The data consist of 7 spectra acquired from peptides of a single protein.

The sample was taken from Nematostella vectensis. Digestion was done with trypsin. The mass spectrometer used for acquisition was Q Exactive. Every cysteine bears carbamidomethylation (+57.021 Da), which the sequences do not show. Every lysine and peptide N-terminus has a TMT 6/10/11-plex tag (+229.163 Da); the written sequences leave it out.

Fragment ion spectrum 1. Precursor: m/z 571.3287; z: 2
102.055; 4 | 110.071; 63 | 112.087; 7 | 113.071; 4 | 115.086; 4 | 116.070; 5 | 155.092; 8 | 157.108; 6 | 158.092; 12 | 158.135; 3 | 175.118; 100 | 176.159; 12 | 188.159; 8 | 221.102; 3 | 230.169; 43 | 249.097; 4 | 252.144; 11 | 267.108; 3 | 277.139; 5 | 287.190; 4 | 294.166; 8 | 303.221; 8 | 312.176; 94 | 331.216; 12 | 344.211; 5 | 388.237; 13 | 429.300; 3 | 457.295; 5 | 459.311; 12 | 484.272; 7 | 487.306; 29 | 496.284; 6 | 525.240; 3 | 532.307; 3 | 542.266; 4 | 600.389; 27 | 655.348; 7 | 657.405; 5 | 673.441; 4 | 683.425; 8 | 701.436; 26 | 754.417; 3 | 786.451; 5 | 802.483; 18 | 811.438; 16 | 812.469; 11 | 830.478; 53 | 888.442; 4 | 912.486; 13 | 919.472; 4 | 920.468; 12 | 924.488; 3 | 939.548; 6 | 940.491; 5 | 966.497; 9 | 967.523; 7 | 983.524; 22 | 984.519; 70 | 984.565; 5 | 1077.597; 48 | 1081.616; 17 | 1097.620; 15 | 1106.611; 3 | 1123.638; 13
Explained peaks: 102.06 = immonium E, 110.07 = immonium H, 112.09 = immonium R-NH3, 157.11 = y1-H2O+, 158.09 = y1-NH3+, 175.12 = y1+, 230.17 = whole tag, 249.10 = int. EH-H2O, 267.11 = int. EH, 294.17 = y2-H2O+, 303.22 = a1+, 312.18 = y2+, 331.22 = b1+, 388.24 = b2+, 459.31 = a3+, 484.27 = b7++, 487.31 = b3+, 525.24 = y4-NH3+, 542.27 = y4+, 600.39 = b4+, 655.35 = y5+, 673.44 = a5+, 683.43 = b5-H2O+, 701.44 = b5+, 754.42 = y6+, 802.48 = a6+, 811.44 = y7+, 812.47 = b6-H2O+, 830.48 = b6+
Best candidate: TGVLTEHR
Certainty: confident, 99%
Other possibilities: none in contention

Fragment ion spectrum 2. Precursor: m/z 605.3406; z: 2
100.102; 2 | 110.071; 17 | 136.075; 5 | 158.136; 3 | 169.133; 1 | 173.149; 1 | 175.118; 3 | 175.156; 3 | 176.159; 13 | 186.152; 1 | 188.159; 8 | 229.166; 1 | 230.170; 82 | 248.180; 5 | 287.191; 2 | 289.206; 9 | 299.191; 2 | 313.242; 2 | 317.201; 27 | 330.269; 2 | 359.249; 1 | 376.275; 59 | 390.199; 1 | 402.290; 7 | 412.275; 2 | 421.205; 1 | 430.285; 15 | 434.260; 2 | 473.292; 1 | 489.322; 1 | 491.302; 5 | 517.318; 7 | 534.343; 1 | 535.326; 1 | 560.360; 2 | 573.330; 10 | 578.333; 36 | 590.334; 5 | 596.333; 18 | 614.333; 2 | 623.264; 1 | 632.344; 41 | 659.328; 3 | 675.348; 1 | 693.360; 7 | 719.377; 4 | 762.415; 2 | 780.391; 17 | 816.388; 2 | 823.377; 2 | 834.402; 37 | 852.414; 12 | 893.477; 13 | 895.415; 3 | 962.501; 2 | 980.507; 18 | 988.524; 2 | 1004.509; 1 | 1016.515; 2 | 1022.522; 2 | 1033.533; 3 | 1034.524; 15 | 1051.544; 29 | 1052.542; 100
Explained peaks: 230.17 = whole tag, 289.21 = a1+, 317.20 = b1+, 359.25 = y1-NH3+, 376.28 = y1+, 402.29 = a2+, 412.28 = b2-H2O+, 430.29 = b2+, 473.29 = y2-H2O+, 489.32 = a3+, 491.30 = y2+, 517.32 = b3+, 578.33 = y3+, 596.33 = parent-H2O++, 614.33 = b4-H2O+, 632.34 = b4+, 675.35 = y4-H2O+, 693.36 = y4+, 719.38 = b5+, 780.39 = y5+, 816.39 = b6-H2O+, 834.40 = b6+, 893.48 = y6+
Best candidate: SLSDSDK
Certainty: confident, 99%
Other possibilities: none in contention

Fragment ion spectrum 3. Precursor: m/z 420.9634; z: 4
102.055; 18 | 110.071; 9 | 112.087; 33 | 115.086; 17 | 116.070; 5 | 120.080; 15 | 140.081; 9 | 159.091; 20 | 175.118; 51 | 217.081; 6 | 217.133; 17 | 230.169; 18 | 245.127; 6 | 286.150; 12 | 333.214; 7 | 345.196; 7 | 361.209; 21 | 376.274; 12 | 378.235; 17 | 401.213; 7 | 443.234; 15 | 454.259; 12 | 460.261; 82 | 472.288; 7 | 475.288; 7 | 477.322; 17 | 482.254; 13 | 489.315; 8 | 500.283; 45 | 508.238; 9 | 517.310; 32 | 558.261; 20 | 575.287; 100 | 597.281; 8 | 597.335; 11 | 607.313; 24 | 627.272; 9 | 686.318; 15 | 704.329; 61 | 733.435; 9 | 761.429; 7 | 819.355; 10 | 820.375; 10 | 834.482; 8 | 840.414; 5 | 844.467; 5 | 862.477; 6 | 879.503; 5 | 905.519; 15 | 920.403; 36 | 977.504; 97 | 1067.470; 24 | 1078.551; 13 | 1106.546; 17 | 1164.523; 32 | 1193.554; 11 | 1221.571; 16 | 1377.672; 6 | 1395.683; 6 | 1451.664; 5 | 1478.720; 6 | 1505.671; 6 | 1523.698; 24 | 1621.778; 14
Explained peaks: 102.06 = immonium E, 112.09 = immonium R-NH3, 120.08 = immonium F, 175.12 = y1+, 217.08 = int. TD, 217.13 = int. PF-CO, 230.17 = whole tag, 245.13 = int. PF, 286.15 = y2-H2O+, 333.21 = a1+, 361.21 = b1+, 443.23 = y3-NH3+, 460.26 = y3+, 489.32 = a2+, 500.28 = b2-NH3+, 517.31 = b2+, 558.26 = y4-NH3+, 575.29 = y4+, 597.34 = b3-NH3+, 686.32 = y5-H2O+, 704.33 = y5+, 733.44 = a4+, 761.43 = b4+, 819.36 = y6+, 834.48 = a5+, 844.47 = b5-H2O+, 862.48 = b5+, 920.40 = y7+, 977.50 = b6+, 1067.47 = y8+, 1078.55 = a7+, 1106.55 = b7+, 1164.52 = y9+, 1221.57 = b8+, 1377.67 = b9+
Best candidate: MRPFTDEDRER
Certainty: confident, 99%
Other possibilities: none in contention

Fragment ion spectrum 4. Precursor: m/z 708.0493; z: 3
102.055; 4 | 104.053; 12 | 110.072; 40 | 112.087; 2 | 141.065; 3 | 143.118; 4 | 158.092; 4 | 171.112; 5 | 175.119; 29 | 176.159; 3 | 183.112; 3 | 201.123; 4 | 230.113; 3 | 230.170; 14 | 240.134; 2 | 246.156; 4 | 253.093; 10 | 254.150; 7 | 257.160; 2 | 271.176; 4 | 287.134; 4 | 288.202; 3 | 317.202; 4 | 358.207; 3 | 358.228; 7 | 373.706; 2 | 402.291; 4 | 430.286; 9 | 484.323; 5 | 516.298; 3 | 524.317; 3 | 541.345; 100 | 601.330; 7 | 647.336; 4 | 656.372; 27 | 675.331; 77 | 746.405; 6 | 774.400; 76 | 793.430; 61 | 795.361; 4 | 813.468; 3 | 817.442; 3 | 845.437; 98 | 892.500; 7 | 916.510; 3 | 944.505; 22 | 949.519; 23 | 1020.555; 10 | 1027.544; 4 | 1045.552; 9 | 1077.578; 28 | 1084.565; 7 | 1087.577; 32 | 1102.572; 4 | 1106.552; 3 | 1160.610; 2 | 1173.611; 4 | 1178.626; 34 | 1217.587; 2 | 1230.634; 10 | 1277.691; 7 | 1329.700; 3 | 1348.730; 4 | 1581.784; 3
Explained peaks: 102.06 = immonium E, 104.05 = immonium M, 110.07 = immonium H, 112.09 = immonium R-NH3, 143.12 = int. VA-CO, 158.09 = y1-NH3+, 171.11 = int. VA, 175.12 = y1+, 183.11 = int. VT-H2O, 201.12 = int. VT, 230.11 = int. TGA, 230.17 = whole tag, 253.09 = int. HD, 254.15 = int. GPV, 271.18 = y5++, 287.13 = int. TGAG, 288.20 = y2+, 358.23 = b1+, 484.32 = y4+, 516.30 = a3+, 524.32 = y5-NH3+, 541.35 = y5+, 647.34 = a4+, 656.37 = y6+, 675.33 = b4+, 746.41 = a5+, 774.40 = b5+, 793.43 = y7+, 817.44 = a6+, 845.44 = b6+, 892.50 = y8+, 916.51 = a7+, 944.51 = b7+, 949.52 = y9+, 1020.56 = y10+, 1027.54 = b8-H2O+, 1045.55 = b8+, 1077.58 = y11+, 1084.57 = b9-H2O+, 1102.57 = b9+, 1160.61 = y12-H2O+, 1173.61 = b10+, 1178.63 = y12+, 1230.63 = b11+, 1277.69 = y13+, 1329.70 = b12+, 1348.73 = y14+, 1581.78 = b14+
Best candidate: QGEMVAVTGAGVHDGPVLR
Certainty: confident, 99%
Other possibilities: none in contention

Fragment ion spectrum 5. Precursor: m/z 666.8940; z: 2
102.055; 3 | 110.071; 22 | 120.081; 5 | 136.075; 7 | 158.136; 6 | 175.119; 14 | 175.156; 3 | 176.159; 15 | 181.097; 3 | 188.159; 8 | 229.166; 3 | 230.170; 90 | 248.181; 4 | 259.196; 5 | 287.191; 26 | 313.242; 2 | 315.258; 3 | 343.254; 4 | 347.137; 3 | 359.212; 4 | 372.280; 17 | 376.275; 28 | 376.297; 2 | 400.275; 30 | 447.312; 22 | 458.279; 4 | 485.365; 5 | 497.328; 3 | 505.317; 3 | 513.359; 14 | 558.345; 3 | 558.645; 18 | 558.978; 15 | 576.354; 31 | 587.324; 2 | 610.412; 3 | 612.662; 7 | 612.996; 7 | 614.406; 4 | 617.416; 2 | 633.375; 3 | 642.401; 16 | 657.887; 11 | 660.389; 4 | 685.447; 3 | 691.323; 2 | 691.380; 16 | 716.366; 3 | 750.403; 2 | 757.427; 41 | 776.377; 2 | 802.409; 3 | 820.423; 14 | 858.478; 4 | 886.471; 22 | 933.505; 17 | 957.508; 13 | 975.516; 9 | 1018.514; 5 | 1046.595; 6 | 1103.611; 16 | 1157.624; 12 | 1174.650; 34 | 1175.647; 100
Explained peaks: 102.06 = immonium E, 230.17 = whole tag, 259.20 = a1+, 287.19 = b1+, 372.28 = a2+, 376.28 = y1+, 400.28 = b2+, 447.31 = y2+, 485.37 = a3+, 513.36 = b3+, 558.35 = y3-H2O+, 576.35 = y3+, 614.41 = a4+, 642.40 = b4+, 657.89 = parent-H2O++, 691.38 = y4+, 757.43 = b5+, 802.41 = y5-H2O+, 820.42 = y5+, 858.48 = a6+, 886.47 = b6+, 933.51 = y6+, 957.51 = b7+, 1046.60 = y7+
Best candidate: GLLEDEAK
Certainty: confident, 99%
Other possibilities: none in contention

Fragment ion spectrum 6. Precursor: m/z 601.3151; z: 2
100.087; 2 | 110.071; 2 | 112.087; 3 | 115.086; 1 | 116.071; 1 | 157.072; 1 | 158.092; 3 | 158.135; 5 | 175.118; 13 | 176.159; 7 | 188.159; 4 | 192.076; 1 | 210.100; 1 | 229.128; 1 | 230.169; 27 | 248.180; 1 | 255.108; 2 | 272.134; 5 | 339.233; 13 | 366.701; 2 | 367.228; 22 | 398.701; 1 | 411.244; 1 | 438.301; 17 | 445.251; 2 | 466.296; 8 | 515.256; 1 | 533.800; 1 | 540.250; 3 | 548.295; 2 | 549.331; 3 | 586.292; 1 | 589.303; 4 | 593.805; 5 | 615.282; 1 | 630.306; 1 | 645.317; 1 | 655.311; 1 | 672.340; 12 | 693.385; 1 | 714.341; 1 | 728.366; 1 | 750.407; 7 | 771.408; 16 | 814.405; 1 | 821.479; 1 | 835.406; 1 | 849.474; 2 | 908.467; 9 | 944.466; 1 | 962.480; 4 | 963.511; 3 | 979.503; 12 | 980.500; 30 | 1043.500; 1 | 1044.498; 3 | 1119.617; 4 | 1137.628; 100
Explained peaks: 110.07 = immonium H, 112.09 = immonium R-NH3, 158.09 = y1-NH3+, 175.12 = y1+, 230.17 = whole tag, 272.13 = y2-NH3+, 339.23 = a1+, 367.23 = b1+, 398.70 = b6-H2O++, 438.30 = a2+, 445.25 = y4+, 466.30 = b2+, 515.26 = y5-NH3+, 549.33 = b3-CH4SO+, 589.30 = y6+, 672.34 = y7-CH4SO+, 693.39 = b5-CH4SO+, 750.41 = b6-CH4SO+, 771.41 = y8-CH4SO+, 814.41 = b6+, 835.41 = y8+, 849.47 = b7-CH4SO+
Best candidate: HVM(+15.99)GSGVNR
Certainty: fairly confident, 90%
Other possibilities: none in contention

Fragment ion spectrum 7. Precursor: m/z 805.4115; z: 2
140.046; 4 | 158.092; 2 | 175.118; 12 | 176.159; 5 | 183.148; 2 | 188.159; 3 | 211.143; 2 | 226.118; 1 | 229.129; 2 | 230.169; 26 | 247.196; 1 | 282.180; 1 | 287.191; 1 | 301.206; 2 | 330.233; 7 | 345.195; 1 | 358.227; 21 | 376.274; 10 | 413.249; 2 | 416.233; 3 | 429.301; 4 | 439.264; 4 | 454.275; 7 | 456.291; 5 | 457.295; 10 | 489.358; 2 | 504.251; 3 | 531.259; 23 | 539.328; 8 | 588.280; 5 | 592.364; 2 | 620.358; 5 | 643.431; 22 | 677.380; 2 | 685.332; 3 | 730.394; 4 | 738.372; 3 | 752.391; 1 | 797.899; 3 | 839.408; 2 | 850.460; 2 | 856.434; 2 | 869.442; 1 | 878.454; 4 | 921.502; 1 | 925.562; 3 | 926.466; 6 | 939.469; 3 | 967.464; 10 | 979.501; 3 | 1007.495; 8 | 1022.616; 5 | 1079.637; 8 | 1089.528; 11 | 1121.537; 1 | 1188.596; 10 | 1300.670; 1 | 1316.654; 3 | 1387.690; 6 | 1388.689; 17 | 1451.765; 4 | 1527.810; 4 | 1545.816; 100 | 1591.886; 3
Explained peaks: 158.09 = y1-NH3+, 175.12 = y1+, 229.13 = y2-NH3+, 230.17 = whole tag, 282.18 = int. PLA, 330.23 = a1+, 358.23 = b1+, 429.30 = a2+, 439.26 = y4-NH3+, 456.29 = y4+, 457.30 = b2+, 539.33 = y5-CH4SO+, 592.36 = a3+, 620.36 = b3+, 677.38 = b4+, 850.46 = a6+, 869.44 = y8-CH4SO+, 878.45 = b6+, 926.47 = y9-CH4SO+, 979.50 = a7+, 1007.50 = b7+, 1089.53 = y10-CH4SO+, 1188.60 = y11-CH4SO+, 1300.67 = b10-CH4SO+
Best candidate: QVYGSNEM(+15.99)PLAR
Certainty: confident, 99%
Other possibilities: none in contention

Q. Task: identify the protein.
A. Calcium-transporting ATPase (NEMVEDRAFT_v1g166010, A7S3H9).

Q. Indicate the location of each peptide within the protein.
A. QVYGSNEMPLAR (69-80), TGVLTEHR (413-420), MRPFTDEDRER (558-568), SLSDSDK (591-597), GLLEDEAK (598-605), HVMGSGVNR (715-723), QGEMVAVTGAGVHDGPVLR (724-742).

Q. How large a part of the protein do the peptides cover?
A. 74 of 1075 amino acid residues (7%).